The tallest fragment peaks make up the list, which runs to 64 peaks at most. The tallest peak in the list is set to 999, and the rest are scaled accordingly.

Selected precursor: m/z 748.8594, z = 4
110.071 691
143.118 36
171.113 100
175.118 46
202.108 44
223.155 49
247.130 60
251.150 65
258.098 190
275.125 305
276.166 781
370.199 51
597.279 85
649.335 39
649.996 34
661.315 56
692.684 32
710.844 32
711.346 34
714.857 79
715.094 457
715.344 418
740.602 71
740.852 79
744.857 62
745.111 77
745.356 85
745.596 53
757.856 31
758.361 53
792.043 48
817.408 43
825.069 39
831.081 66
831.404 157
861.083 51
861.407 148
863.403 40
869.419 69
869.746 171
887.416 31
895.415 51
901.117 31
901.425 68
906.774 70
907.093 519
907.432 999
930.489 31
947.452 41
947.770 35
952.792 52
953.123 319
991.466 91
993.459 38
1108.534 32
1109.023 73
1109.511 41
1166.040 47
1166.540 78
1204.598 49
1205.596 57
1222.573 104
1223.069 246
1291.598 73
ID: HHLDGETEEERIRADIVENQVMDTR
How sure: 60%
Could also be: anything else [40%]
Observed mass: 2991.408 Da
Fragment matches:
110.071 691 imm(H)
143.118 36 unknown
171.113 100 unknown
175.118 46 y_1
202.108 44 unknown
223.155 49 unknown
247.130 60 a_2
251.150 65 unknown
258.098 190 unknown
275.125 305 b_2
276.166 781 y_2
370.199 51 b_3-H2O
597.279 85 unknown
649.335 39 unknown
649.996 34 unknown
661.315 56 unknown
692.684 32 unknown
710.844 32 unknown
711.346 34 unknown
714.857 79 unknown
715.094 457 unknown
715.344 418 unknown
740.602 71 unknown
740.852 79 unknown
744.857 62 unknown
745.111 77 unknown
745.356 85 unknown
745.596 53 unknown
757.856 31 unknown
758.361 53 unknown
792.043 48 unknown
817.408 43 unknown
825.069 39 unknown
831.081 66 unknown
831.404 157 unknown
861.083 51 unknown
861.407 148 unknown
863.403 40 y_7
869.419 69 unknown
869.746 171 unknown
887.416 31 unknown
895.415 51 unknown
901.117 31 unknown
901.425 68 unknown
906.774 70 y_23 3+
907.093 519 unknown
907.432 999 unknown
930.489 31 unknown
947.452 41 unknown
947.770 35 unknown
952.792 52 unknown
953.123 319 unknown
991.466 91 unknown
993.459 38 unknown
1108.534 32 unknown
1109.023 73 unknown
1109.511 41 unknown
1166.040 47 unknown
1166.540 78 unknown
1204.598 49 y_10
1205.596 57 y_10 M+1
1222.573 104 unknown
1223.069 246 unknown
1291.598 73 unknown

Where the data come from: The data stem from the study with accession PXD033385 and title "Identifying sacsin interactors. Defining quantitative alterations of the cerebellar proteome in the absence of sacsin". Species listed for the study: Homo sapiens and Mus musculus. Sample conditions: strain: C57BL/6; material: cerebellum; genotype: wild type; extract: whole tissue lysate (8 M urea); method: Orbitrap Exploris 480. The protease used was trypsin. These are HCD spectra.